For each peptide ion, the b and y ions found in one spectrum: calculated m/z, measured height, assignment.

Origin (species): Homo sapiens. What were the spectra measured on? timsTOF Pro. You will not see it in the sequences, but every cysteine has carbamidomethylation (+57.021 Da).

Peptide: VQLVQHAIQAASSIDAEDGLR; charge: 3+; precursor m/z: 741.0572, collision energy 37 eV
228.134 85 b2
341.218 41 b3
345.224 16 y3
388.724 72 b7^2
444.725 72 y8^2
445.266 57 b8^2
460.251 73 y4
509.296 100 b9^2
544.814 96 b10^2
568.345 64 b5
580.333 72 b11^2
589.294 24 y5
660.331 81 y6
705.404 47 b6
775.358 90 y7
776.441 32 b7
781.420 46 b15^2
888.442 90 y8
889.525 46 b8
891.442 72 y17^2
940.977 57 y18^2
975.474 51 y9
997.519 57 y19^2
1017.584 17 b9
1062.506 66 y10
1133.543 19 y11
1204.580 32 y12
1246.690 43 b12
1332.639 48 y13

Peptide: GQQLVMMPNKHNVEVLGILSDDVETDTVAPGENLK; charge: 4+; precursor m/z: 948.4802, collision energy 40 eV
314.146 30 b3
427.230 46 b4
503.282 49 y4
526.298 18 b5
560.304 45 y5
657.339 23 b6
657.357 100 y6
728.394 74 y7
739.374 34 b13^2
788.379 22 b7
827.462 61 y8
909.971 35 b16^2
928.510 5 y9
938.482 40 b17^2
986.989 33 y19^2
995.024 40 b18^2
1043.531 27 y20^2
1043.537 30 y10
1051.566 28 b19^2
1127.570 14 b10
1144.584 32 y11
1152.596 14 b21^2
1210.109 45 b22^2
1259.643 41 b23^2
1273.627 15 y12
1324.165 30 b24^2

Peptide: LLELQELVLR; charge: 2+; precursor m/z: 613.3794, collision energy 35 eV
288.203 53 y2
356.218 34 b3
387.271 100 y3
500.355 82 y4
629.398 66 y5
757.457 41 y6
870.541 35 y7
999.583 67 y8
1112.667 43 y9

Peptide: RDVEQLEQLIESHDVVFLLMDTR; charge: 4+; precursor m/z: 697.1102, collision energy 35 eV
272.135 65 b2
276.167 64 y2
391.194 81 y3
499.749 55 b8^2
500.246 44 b4
522.234 81 y4
547.307 50 y9^2
628.305 80 b5
635.318 61 y5
673.350 61 y11^2
677.354 50 b11^2
741.389 68 b6
748.402 28 y6
781.388 39 y13^2
837.930 100 y14^2
846.913 42 b14^2
870.432 41 b7
894.472 65 y15^2
895.471 81 y7
896.447 54 b15^2
945.981 70 b16^2
958.501 58 y16^2
994.539 42 y8
998.490 60 b8
1019.516 67 b17^2
1023.022 58 y17^2
1076.058 35 b18^2
1093.607 18 y9

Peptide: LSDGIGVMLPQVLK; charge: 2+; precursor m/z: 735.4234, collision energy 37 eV
373.172 69 b4
486.256 52 b5
487.324 64 y4
543.277 42 b6
584.377 94 y5
642.346 74 b7
697.461 57 y6
773.386 28 b8
828.501 100 y7
886.470 32 b9
927.570 65 y8
984.591 63 y9
1097.675 36 y10
1111.582 28 b11
1154.697 63 y11
1269.724 38 y12

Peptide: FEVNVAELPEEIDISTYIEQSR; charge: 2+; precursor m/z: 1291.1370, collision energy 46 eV
376.187 58 b3
390.210 51 y3
490.230 65 b4
519.252 100 y4
589.298 67 b5
632.336 43 y5
789.378 28 b7
795.400 16 y6
902.462 96 b8
983.479 37 y8
1096.563 27 y9
1257.600 37 b11
1324.674 62 y11
1685.827 21 b15

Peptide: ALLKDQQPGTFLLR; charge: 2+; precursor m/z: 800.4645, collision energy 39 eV
426.307 100 b4
541.334 53 b5
649.403 80 y5
669.393 42 b6
797.452 62 b7
803.477 50 y7
931.536 64 y8
1059.595 66 y9
1174.621 54 y10
1425.810 75 b13

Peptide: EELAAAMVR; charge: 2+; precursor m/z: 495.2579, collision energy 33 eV
259.092 48 b2
405.228 15 y3
476.265 41 y4
514.251 20 b5
547.302 100 y5
618.339 57 y6
731.423 52 y7

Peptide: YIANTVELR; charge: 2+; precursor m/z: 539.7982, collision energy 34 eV
417.246 16 y3
516.314 100 y4
563.282 70 b5
617.362 42 y5
731.405 8 y6
802.442 94 y7
915.526 43 y8

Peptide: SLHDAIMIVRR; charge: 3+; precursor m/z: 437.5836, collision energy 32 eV
337.710 100 y5^2
338.182 50 b3
430.288 39 y3
453.209 24 b4
487.284 66 y8^2
524.246 16 b5
543.373 40 y4
555.814 40 y9^2
674.413 34 y5
768.371 32 b7
787.497 34 y6
973.561 50 y8

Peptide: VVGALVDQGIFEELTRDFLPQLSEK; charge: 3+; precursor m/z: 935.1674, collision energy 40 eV
256.166 64 b3
440.287 65 b5
539.355 76 b6
839.462 100 b9
952.546 66 b10
983.020 64 y16^2
1011.531 11 y17^2
1075.560 88 y18^2
1099.615 59 b11
1182.608 52 y20^2
1239.150 81 y21^2

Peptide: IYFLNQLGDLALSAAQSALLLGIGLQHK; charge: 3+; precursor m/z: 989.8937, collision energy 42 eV
424.223 71 b3
525.314 77 y4
537.307 100 b4
582.336 75 y5
651.350 62 b5
695.420 45 y6
779.409 22 b6
865.525 46 y8
978.609 57 y9
1038.594 38 y21^2
1064.541 32 b9
1091.693 58 y10
1095.136 66 y22^2
1159.166 78 y23^2
1162.731 65 y11
1248.662 38 b11

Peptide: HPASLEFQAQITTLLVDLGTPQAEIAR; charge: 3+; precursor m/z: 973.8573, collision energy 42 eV
555.272 100 b10^2
559.320 37 y5
635.315 24 b6
782.383 74 b7
784.431 29 y7
825.946 51 b15^2
849.475 50 y16^2
885.479 26 y8
910.442 38 b8
942.500 35 y9
1055.584 17 y10
1109.537 5 b10
1170.611 13 y11
1222.621 25 b11
1269.680 26 y12